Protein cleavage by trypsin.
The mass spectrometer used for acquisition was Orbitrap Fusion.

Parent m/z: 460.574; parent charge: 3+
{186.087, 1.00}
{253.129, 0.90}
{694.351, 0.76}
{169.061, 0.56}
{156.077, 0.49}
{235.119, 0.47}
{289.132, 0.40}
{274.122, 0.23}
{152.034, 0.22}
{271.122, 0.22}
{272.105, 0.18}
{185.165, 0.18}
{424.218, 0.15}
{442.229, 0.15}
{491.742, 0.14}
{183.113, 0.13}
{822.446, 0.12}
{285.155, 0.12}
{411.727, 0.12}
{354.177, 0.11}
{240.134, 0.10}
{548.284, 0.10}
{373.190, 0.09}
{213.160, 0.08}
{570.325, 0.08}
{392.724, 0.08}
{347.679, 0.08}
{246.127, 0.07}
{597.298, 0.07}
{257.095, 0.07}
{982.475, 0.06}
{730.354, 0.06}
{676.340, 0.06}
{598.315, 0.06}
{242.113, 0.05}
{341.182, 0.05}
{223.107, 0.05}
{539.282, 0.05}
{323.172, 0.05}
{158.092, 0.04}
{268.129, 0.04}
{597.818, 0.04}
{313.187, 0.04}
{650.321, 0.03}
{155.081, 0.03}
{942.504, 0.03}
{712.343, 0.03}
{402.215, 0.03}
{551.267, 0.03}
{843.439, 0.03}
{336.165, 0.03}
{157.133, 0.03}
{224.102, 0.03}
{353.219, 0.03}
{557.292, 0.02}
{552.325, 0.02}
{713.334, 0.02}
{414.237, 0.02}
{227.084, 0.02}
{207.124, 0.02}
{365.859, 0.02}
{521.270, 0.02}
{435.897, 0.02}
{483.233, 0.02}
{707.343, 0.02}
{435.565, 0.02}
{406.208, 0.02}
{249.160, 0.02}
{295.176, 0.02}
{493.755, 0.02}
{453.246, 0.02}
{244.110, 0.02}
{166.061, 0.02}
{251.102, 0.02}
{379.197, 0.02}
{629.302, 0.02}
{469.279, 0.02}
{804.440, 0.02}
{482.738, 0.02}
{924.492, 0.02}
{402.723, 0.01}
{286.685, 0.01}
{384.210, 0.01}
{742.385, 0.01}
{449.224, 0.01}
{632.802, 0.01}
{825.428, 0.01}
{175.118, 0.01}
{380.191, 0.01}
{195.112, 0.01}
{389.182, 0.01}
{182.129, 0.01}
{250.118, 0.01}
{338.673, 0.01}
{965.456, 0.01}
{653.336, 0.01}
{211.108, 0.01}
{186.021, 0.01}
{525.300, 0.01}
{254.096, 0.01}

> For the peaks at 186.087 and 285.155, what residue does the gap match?
The gap amounts to 99.068; the matching residue is valine (V) at residue mass 99.068.

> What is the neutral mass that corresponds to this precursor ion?
1378.700 Da, calculated as (m/z − 1.00728) × 3.

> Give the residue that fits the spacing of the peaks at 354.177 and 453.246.
Peak-to-peak difference 99.069; matches valine (V), residue mass 99.068.

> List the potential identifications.
- GQVLC(cam)KPGSVTPH: 99%

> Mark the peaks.
- internal-PG, 155.081
- y1, 156.077
- a2, 158.092
- b2-NH3, 169.061
- internal-VL-CO, 185.165
- b2, 186.087
- internal-VL, 213.160
- internal-PGS-H2O, 224.102
- y2-H2O, 235.119
- internal-PGS, 242.113
- internal-LC(cam)-CO, 246.127
- y2, 253.129
- b3-NH3, 268.129
- internal-LC(cam), 274.122
- b3, 285.155
- internal-C(cam)K, 289.132
- y3-H2O, 336.165
- y7-H2O(2+), 338.673
- internal-PGSV, 341.182
- y7(2+), 347.679
- y3, 354.177
- y10(3+), 365.859
- internal-VLC(cam), 373.190
- internal-LC(cam)K, 402.215
- y8-H2O(2+), 402.723
- y8(2+), 411.727
- internal-PGSVT, 442.229
- y4, 453.246
- y9-H2O(2+), 482.738
- y9-NH3(2+), 483.233
- y9(2+), 491.742
- y10-H2O(2+), 539.282
- y10(2+), 548.284
- y6, 597.298
- y11(2+), 597.818
- y12-NH3(2+), 653.336
- y7-H2O, 676.340
- y7, 694.351
- y8-H2O, 804.440
- y8, 822.446
- y9-NH3, 965.456
- y9, 982.475